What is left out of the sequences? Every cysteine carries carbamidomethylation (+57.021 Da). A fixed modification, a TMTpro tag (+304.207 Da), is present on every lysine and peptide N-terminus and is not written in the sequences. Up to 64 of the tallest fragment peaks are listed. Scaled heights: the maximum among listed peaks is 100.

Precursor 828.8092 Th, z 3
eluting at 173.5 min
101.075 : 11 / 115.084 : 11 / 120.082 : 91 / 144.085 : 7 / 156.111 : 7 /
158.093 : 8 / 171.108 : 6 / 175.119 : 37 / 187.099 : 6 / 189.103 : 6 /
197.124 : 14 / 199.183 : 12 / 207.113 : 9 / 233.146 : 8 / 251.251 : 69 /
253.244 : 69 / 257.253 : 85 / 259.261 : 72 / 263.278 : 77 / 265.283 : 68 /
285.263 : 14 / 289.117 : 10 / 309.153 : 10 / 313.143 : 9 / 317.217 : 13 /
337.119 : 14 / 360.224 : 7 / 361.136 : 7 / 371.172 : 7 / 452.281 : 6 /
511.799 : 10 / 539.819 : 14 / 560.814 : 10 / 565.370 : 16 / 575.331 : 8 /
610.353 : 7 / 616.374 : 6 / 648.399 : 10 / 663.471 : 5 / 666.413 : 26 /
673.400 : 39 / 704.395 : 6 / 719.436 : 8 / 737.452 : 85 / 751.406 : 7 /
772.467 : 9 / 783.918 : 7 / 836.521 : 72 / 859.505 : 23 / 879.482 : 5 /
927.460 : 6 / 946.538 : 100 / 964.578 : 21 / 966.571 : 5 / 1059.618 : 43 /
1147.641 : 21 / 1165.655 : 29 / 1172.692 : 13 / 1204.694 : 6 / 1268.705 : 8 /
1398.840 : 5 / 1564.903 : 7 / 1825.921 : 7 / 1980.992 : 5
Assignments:
- y1, 175.119
- y5, 616.374
- y6, 673.400
- y7, 772.467
- y8, 859.505
- y9, 946.538
- y10, 1059.618
- y11, 1172.692
- b1, 452.281
- b2, 565.370
- b3, 666.413
- b4, 737.452
- b5, 836.521
- b6, 964.578
- b9, 1165.655
- y1-NH3, 158.093
- b3-H2O, 648.399
- b4-H2O, 719.436
- b9-H2O, 1147.641
- immonium F, 120.082
Match: FLTAVQGGSFILSSVGSQLIR
Est. probability: 0.99
Modified residues: only the fixed ones
Formula: C107[13C]7H187N27[15N]2O32
Theoretical neutral mass: 2483.4072 Da
Mass error: -0.6 ppm
Backbone bonds with an ion: 15 of 20
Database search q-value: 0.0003
Neutral mass: 2483.406 Da

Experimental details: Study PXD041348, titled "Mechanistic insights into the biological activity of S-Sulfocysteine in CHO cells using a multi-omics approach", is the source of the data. The specimen is from Cricetulus griseus. Experimental condition: run type: fraction series; strain: CHO-K1 GS; material: cells; extract: tryptic peptides, high pH reversed-phase fraction; fraction: fraction 1. The sample was digested using trypsin. Acquired on timsTOF Pro.